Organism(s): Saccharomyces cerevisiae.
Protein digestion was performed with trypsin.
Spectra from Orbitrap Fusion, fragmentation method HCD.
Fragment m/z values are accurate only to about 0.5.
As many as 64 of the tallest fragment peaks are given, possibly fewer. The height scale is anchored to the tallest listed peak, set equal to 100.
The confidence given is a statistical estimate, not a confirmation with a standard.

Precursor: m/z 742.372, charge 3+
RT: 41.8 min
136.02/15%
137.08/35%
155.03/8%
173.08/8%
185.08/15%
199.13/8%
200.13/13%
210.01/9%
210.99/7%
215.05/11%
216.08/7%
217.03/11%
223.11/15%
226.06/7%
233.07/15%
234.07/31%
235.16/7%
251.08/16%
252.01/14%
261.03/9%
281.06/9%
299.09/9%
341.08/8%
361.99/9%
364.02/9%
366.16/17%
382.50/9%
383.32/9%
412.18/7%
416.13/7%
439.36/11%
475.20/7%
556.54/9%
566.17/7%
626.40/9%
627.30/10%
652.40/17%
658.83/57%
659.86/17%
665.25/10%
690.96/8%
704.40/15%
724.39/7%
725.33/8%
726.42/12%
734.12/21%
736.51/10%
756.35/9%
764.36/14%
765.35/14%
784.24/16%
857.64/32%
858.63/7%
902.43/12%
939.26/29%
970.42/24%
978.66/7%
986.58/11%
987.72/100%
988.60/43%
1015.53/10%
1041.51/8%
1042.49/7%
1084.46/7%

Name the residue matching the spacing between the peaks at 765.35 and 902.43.
The peaks are 137.08 apart, matching histidine (H) with residue mass 137.06.

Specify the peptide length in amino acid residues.
Number of residues: 18.

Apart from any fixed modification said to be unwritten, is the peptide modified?
Yes. The peptide carries the following: a heavy SILAC label on K2 and a heavy SILAC label on R18.

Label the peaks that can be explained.
185.08 = y1 +R(+10.01), 652.40 = y5, 765.35 = y6 +I, 383.32 = y6++, 902.43 = y7 +H, 1015.53 = y8 +I, 690.96 = y11++ +EHV, 726.42 = y12++ +A, 784.24 = y13++ +D, 857.64 = y14++ +F, 939.26 = y15++ +Y, 987.72 = y16++ +P, 658.83 = y16+++, 556.54 = b9++, 978.66 = y16-H2O++, 234.07 = b2-H2O, 756.35 = b6-H2O, 626.40 = y10++ or y15+++, 736.51 = parent-H2O+++, 136.02 = imm. Y

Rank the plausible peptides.
1. DK(+8.01)PYFDAEHVIHISHGWR(+10.01), almost certain, 99%

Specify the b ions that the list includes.
b9.

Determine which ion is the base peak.
The peak at m/z 987.72 is y16++: the last 16 residues (PYFDAEHVIHISHGWR), charge 2+.